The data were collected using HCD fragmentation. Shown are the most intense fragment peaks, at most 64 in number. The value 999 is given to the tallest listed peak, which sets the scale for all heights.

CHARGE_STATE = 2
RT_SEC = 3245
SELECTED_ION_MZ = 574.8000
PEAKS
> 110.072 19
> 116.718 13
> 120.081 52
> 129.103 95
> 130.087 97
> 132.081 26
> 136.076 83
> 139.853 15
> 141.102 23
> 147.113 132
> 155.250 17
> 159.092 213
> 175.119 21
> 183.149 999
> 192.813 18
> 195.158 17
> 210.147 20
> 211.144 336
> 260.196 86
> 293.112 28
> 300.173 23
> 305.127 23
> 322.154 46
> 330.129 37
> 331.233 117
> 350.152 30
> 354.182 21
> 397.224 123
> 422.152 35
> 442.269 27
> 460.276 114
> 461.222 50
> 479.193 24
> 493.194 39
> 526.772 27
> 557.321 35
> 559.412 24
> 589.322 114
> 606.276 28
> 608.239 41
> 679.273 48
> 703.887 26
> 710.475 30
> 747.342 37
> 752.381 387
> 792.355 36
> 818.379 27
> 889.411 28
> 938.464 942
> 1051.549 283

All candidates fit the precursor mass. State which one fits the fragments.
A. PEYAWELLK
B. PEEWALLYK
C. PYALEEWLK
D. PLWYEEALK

Answer: D

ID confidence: 90%
Identified fragments:
ion	m/z
y1-H2O	129.103
y1-NH3	130.087
immonium Y	136.076
y1	147.113
immonium W	159.092
a2	183.149
b2	211.144
y2	260.196
int(YE)	293.112
int(LW)	300.173
int(WY-CO)	322.154
int(EEA)	330.129
y3	331.233
int(WY)	350.152
b3	397.224
y4-H2O	442.269
y4	460.276
y7-NH3(2+)	461.222
int(WYE)	479.193
int(YEEA)	493.194
y5	589.322
int(WYEE)	608.239
y6	752.381
b6	818.379
b7	889.411
y7	938.464
y8	1051.549